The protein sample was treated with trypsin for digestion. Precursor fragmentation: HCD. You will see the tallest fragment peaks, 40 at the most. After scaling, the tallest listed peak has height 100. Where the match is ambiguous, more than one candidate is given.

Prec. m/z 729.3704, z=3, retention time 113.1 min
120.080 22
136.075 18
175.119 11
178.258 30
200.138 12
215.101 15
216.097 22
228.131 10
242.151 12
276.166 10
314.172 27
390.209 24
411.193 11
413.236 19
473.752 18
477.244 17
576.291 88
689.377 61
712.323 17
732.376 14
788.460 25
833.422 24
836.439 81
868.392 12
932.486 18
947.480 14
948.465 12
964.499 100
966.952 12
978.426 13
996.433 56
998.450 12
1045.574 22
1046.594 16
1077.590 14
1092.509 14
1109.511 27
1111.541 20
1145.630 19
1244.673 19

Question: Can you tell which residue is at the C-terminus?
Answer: Arginine, symbol R.

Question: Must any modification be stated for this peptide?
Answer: Affirmative: oxidation on M5.

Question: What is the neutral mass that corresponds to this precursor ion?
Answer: A neutral mass of 2185.089 Da follows from (m/z − 1.00728) × 3.

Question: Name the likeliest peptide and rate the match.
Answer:
#1 QVLDM(+15.99)TYELIQFIWNTR	99%

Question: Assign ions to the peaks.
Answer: y(1) at 175.119, y(2) at 276.166, y(3) at 390.209, y(4) at 576.291, y(5) at 689.377, y(6) at 836.439, y(7) at 964.499, y(8) at 1077.590, b(2) at 228.131, b(8) at 996.433, b(9) at 1109.511, y(7)-NH3 at 947.480, y(7)-H2O^2 at 473.752, b(8)-H2O at 978.426, a(2) at 200.138, NT internal at 216.097, IQ internal at 242.151, Imm-F at 120.080, Imm-Y at 136.075

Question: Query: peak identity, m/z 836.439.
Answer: m/z 836.439 is assigned as y(6), that is, the last 6 residues (FIWNTR), charge 1+.

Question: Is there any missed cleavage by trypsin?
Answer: None.

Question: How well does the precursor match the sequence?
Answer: The theoretical m/z is 729.3699, which gives an error of +0.7 ppm.

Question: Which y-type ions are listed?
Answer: y1, y2, y3, y4, y5, y6, y7 and y8.